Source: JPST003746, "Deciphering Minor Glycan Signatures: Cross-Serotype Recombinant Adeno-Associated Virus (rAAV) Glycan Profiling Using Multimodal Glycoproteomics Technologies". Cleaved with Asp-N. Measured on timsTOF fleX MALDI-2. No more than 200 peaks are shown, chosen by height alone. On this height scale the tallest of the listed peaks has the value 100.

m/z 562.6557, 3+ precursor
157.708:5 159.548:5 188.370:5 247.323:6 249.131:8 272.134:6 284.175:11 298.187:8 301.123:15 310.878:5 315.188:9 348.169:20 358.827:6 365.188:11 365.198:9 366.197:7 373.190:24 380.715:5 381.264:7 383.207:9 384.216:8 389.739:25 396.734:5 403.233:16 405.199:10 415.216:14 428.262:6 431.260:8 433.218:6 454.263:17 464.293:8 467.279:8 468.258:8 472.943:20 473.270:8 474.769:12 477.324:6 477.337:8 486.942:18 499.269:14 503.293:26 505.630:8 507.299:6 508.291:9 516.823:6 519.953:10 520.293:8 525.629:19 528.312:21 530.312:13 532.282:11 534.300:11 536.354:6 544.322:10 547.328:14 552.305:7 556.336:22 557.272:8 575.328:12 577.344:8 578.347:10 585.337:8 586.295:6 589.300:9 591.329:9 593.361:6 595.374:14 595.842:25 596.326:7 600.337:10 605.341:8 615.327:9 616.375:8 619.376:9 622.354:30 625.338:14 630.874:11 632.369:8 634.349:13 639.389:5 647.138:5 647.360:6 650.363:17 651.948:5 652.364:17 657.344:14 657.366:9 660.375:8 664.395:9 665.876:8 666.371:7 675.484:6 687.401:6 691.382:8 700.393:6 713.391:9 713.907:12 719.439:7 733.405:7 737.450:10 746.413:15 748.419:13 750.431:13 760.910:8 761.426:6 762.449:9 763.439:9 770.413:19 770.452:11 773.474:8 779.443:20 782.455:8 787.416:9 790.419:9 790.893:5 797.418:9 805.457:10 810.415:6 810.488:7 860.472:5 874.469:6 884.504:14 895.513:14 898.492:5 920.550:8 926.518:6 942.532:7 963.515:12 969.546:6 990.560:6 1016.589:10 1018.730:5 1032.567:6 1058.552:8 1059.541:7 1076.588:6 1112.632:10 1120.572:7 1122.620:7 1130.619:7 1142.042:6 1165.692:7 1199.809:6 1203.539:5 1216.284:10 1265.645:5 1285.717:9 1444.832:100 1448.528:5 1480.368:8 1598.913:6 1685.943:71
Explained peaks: prec 1685.943, y4 503.293, y6 779.443, b6 650.363, b8++ 454.263, b11-NH3++ 634.349, b5-H2O 575.328, y13-NH3++ 770.452, b3 383.207, y11-H2O 1285.717, b3-H2O 365.198, y5 616.375, b7-H2O 733.405, y6-H2O 761.426, y9-NH3 1076.588
Best hit: EPRPIGTRYLTRNL (prob. 90%)
Molecular formula: C74H124N24O21
Calculated mass: 1684.9373 Da
Error: +4.7 ppm
Explained intensity: 15%
Bond coverage: 5 of 13
Measured neutral mass: 1684.945 Da